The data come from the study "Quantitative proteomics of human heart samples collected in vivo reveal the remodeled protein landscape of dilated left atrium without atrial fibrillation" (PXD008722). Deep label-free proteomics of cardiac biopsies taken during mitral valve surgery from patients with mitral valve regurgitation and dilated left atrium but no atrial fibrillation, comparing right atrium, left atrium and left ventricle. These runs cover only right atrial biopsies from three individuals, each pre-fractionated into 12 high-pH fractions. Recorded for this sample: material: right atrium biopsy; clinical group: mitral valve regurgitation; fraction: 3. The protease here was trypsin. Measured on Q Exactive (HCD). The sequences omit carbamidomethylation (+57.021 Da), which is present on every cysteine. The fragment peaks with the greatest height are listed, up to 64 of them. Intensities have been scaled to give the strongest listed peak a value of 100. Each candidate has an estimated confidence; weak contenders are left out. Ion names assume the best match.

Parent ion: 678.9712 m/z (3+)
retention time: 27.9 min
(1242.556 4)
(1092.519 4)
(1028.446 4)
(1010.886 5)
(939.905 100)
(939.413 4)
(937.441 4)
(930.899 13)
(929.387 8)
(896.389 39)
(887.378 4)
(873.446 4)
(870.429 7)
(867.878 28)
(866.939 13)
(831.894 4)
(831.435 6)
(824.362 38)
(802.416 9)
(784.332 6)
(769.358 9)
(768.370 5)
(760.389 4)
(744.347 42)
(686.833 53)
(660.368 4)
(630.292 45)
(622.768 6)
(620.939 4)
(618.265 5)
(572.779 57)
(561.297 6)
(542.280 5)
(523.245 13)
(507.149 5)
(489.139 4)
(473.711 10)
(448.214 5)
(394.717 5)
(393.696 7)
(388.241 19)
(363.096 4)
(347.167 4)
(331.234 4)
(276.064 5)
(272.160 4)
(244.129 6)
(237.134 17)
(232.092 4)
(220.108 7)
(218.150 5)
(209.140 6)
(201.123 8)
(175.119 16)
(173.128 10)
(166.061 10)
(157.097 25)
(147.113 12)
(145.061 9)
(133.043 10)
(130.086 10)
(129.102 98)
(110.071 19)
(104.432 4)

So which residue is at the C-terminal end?
R, arginine.

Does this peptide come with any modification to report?
Yes, list deamidation on N7.

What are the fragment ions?
* 175.119 = y1+
* 388.241 = y3+
* 393.696 = y7++
* 473.711 = y8++
* 523.245 = y9++
* 572.779 = y10++
* 630.292 = y11++
* 686.833 = y12++
* 744.347 = y13++
* 824.362 = y14++
* 867.878 = y15++
* 896.389 = y16++
* 939.905 = y17++
* 157.097 = b2+
* 244.129 = b3+
* 930.899 = b18++
* 542.280 = y5-H2O+
* 768.370 = y7-H2O+
* 769.358 = y7-NH3+
* 929.387 = y8-NH3+
* 1028.446 = y9-NH3+
* 1242.556 = y11-NH3+
* 887.378 = y16-H2O++
* 129.102 = a2+
* 145.061 = internal SG
* 232.092 = internal SGS
* 276.064 = internal CN[Deamidated]
* 363.096 = internal SCN[Deamidated]
* 133.043 = C(cam) immonium

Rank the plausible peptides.
GVSGSCN[Deamidated]IDVVCPEGDGRR
ID confidence: 99%

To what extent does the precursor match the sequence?
The error is +1.1 ppm relative to the theoretical m/z of 678.9704.

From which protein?
Protease 1 (P15636, Achromobacter lyticus), residues 206 to 224.